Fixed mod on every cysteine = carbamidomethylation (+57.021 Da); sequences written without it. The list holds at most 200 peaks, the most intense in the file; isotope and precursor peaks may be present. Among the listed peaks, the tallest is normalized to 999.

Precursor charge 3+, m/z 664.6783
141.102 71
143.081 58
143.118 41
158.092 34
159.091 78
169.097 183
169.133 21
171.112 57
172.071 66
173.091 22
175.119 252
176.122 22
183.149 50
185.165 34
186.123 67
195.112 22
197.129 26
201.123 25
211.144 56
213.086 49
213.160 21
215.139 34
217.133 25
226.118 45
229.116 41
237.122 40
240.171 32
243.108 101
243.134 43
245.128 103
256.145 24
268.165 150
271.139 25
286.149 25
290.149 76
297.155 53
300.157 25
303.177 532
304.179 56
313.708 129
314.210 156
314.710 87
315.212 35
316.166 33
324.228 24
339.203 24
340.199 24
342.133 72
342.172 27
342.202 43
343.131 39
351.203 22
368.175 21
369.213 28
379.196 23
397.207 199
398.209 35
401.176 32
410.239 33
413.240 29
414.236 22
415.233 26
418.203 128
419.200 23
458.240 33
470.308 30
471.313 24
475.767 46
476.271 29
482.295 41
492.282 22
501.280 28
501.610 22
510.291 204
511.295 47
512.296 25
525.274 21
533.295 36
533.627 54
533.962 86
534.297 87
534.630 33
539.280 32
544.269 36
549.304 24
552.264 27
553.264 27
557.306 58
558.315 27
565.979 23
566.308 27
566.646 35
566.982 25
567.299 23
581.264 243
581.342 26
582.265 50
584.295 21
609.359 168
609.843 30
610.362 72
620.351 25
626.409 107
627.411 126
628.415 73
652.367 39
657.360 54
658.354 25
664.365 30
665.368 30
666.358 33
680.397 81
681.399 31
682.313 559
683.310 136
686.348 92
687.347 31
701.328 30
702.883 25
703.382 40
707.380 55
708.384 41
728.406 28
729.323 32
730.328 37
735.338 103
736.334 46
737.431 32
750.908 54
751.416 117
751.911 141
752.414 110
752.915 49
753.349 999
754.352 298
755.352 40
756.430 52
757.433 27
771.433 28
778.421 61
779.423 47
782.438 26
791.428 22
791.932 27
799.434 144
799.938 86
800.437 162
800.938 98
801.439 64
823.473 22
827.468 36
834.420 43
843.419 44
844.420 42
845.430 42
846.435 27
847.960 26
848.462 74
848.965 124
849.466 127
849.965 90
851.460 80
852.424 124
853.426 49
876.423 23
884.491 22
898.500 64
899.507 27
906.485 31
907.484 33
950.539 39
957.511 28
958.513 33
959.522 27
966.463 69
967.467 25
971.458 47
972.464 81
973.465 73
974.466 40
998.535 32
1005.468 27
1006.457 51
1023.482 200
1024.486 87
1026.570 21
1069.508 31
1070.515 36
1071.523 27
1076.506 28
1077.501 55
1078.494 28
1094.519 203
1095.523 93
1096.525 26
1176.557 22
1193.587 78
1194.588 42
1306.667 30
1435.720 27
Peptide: AAFPAVELVAGNVATYDGAR
Match confidence: very high, 99%
Modifications: none
Calculated mass: 1991.0112 Da
Matched intensity: 56%
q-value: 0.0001
Observed mass: 1991.013 Da
Residues whose order the peaks leave open: P4-A5, G18-A19
Assignments: 175.12 y1, 303.18 y3, 418.20 y4, 581.26 y5, 682.31 y6, 753.35 y7, 852.42 y8, 966.46 y9, 1023.48 y10, 1094.52 y11, 1193.59 y12, 1306.67 y13, 1435.72 y14, 143.08 b2, 290.15 b3, 458.24 b5, 557.31 b6, 686.35 b7, 799.43 b8, 898.50 b9, 158.09 y1-NH3, 286.15 y3-NH3, 401.18 y4-NH3, 735.34 y7-H2O, 368.18 y7-H2O++, 1005.47 y10-H2O, 1006.46 y10-NH3, 1076.51 y11-H2O, 1077.50 y11-NH3, 1176.56 y12-NH3, 843.42 y17-NH3++, 658.35 a7, 771.43 a8, 141.10 internal-PA-CO, 143.12 internal-AV-CO, 169.10 internal-PA, 171.11 internal-AV, 172.07 internal-GN, 173.09 internal-AT, 185.17 internal-LV-CO, 201.12 internal-VE-CO, 213.16 internal-LV, 215.14 internal-EL-CO, 217.13 internal-FP-CO, 229.12 internal-VE, 243.11 internal-AGN, 243.13 internal-EL, 245.13 internal-FP, 268.17 internal-PAV, 271.14 internal-GNV, 300.16 internal-AVE, 316.17 internal-AFP, 342.20 internal-VEL, 397.21 internal-PAVE, 413.24 internal-AVEL, 415.23 internal-FPAV, 510.29 internal-PAVEL, 609.36 internal-PAVELV, 176.12 y1 isotope, 304.18 y3 isotope, 398.21 internal-PAVE isotope, 511.30 internal-PAVEL isotope, 512.30 internal-PAVEL 2nd isotope, 582.27 y5 isotope, 610.36 internal-PAVELV isotope, 683.31 y6 isotope, 687.35 b7 isotope, 736.33 y7-H2O isotope, 754.35 y7 isotope, 755.35 y7 2nd isotope, 853.43 y8 isotope, 899.51 b9 isotope, 967.47 y9 isotope, 1024.49 y10 isotope, 1095.52 y11 isotope, 1096.53 y11 2nd isotope, 1194.59 y12 isotope

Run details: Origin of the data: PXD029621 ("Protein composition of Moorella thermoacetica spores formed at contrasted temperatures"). The sample material stems from Moorella thermoacetica ATCC 39073. Sample conditions: strain: ATCC 39073; material: spores; treatment: sporulation at 55 °C; medium: meat liver agar; extract: total spore protein extract. Proteolysis was carried out with trypsin. How were the spectra acquired? On Exactive Plus, using HCD.